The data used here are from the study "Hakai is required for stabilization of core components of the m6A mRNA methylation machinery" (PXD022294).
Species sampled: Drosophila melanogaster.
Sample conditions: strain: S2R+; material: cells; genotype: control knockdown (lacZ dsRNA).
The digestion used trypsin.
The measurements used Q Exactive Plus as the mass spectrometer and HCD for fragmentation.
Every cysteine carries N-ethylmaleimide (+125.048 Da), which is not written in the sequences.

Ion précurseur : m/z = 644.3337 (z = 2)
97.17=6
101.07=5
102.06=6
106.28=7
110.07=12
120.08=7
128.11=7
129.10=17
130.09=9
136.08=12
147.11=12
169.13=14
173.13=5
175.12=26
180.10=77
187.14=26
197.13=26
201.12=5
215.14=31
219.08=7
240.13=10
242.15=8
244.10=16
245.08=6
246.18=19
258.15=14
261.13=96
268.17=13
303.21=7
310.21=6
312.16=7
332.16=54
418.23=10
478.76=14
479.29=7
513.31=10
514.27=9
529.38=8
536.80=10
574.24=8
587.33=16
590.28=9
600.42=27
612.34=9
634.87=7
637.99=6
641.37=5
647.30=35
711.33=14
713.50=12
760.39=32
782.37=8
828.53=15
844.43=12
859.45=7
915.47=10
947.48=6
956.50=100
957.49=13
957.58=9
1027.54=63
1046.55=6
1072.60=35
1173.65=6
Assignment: LM(ox)APVLGGN(deam)GDVK
Match confidence: fairly confident, 95%
Modifications: oxidation on M2 and deamidation on N9
Chemical formula: C55H94N14O19S
Precursor error: -0.9 ppm
Bonds covered: 9 of 12
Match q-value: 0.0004
Protein match: Cullin-associated NEDD8-dissociated protein 1 (Cand1, Q9VKY2)
Observed mass: 1286.653 Da
Order not shown by the fragments: L1-M2, G8-N9, G10-D11
Peak identities: 147.11: y1; 246.18: y2; 418.23: y4; 590.28: y6; 647.30: y7; 760.39: y8; 859.45: y9; 956.50: y10; 478.76: y10^2; 1027.54: y11; 514.27: y11^2; 261.13: b2; 332.16: b3; 641.37: b6; 129.10: y1-H2O; 130.09: y1-NH3; 197.13: b2-CH4SO; 268.17: b3-CH4SO; 612.34: precursor-CH4SO^2; 219.08: internal-M(ox)A; 310.21: internal-PVL